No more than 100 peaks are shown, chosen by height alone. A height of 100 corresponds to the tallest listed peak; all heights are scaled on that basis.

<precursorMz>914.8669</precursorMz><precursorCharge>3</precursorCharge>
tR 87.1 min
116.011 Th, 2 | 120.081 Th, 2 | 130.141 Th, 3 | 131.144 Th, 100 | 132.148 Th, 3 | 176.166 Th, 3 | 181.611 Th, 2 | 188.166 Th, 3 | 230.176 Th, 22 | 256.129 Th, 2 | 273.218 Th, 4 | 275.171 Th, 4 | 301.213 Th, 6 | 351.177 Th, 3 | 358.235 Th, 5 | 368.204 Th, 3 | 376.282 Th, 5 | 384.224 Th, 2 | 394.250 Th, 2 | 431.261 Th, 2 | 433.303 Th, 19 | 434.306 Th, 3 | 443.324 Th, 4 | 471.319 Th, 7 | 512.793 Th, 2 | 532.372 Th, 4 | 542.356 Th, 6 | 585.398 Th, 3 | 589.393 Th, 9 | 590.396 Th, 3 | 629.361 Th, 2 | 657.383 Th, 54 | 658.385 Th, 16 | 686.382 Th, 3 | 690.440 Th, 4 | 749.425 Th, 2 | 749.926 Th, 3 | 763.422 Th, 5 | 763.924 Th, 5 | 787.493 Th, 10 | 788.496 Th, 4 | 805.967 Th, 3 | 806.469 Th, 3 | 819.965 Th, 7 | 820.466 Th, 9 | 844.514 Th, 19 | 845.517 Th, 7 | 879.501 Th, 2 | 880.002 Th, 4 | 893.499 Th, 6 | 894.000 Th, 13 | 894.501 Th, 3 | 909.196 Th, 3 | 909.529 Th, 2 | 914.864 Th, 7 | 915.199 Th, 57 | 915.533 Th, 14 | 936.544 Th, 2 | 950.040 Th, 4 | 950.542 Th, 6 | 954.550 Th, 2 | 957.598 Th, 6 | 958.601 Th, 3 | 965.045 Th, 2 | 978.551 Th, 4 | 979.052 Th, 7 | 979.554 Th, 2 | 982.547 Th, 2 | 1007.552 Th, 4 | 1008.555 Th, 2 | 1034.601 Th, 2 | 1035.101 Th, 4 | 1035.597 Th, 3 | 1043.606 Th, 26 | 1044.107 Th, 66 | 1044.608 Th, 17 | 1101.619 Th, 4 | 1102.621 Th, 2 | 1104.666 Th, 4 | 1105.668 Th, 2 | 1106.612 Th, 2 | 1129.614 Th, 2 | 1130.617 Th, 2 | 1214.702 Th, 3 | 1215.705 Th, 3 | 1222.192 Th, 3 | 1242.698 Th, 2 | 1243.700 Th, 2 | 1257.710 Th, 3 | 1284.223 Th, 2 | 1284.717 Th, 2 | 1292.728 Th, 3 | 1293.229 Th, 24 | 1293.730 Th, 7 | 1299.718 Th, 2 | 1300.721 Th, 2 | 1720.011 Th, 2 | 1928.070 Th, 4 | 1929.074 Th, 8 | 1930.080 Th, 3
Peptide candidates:
1. [TMT6plex]-AGLADPNRPIGSFLFLGPTGVGK[TMT6plex] (prob. 99%)
Modified residues: a TMT 6/10/11-plex tag on the N-terminus and a TMT 6/10/11-plex tag on K23
Molecular formula: C121[13C]8H206N30[15N]2O33
Theoretical neutral mass: 2741.5634 Da
Mass error: +5.6 ppm
Share of listed intensity explained: 59%
Bonds covered: 16 of 22
Organism: Escherichia coli
Residues the ladder does not order: P6-R8, P9-F13
Fragment matches:
131.14  tag reporter
657.38  b5+
1043.61  y18++
433.30  y2+
844.51  y7+
658.39  b5+ isotope
894.00  b15++ isotope
787.49  y6+
589.39  y4+
820.47  b14++ isotope
819.97  b14++
845.52  y7+ isotope
979.05  b17++ isotope
471.32  b3+
914.86  prec+++
893.50  b15++
301.21  b1+
542.36  b4+
957.60  y8+
950.54  b16++ isotope
376.28  y1+
763.42  b13++
358.24  b2+
763.92  b13++ isotope
690.44  y5+
532.37  y3+
443.32  a3+
273.22  a1+
1007.55  b8-NH3+
1035.10  y18-NH3++
978.55  b17++
1104.67  y9+
788.50  y6+ isotope
950.04  b16++
368.20  int(PNR)
894.50  b15++ 2nd isotope
909.20  prec-NH3+++
958.60  y8+ isotope
434.31  y2+ isotope
1035.60  y18-NH3++ isotope
132.15  tag reporter isotope
130.14  tag reporter
590.40  y4+ isotope
1008.56  b8-NH3+ isotope
1105.67  y9+ isotope
909.53  prec-NH3+++ isotope
512.79  b8++
979.55  b17++ 2nd isotope
120.08  imm F
394.25  y6++
256.13  int(GPT)
1034.60  y18-H2O++

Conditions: Organism: Escherichia coli. Sample details: strain: DH5-alpha; material: cell lysate digest; medium: LB broth. The digesting enzyme was trypsin. Spectra were acquired by HCD fragmentation; the instrument was Orbitrap Fusion.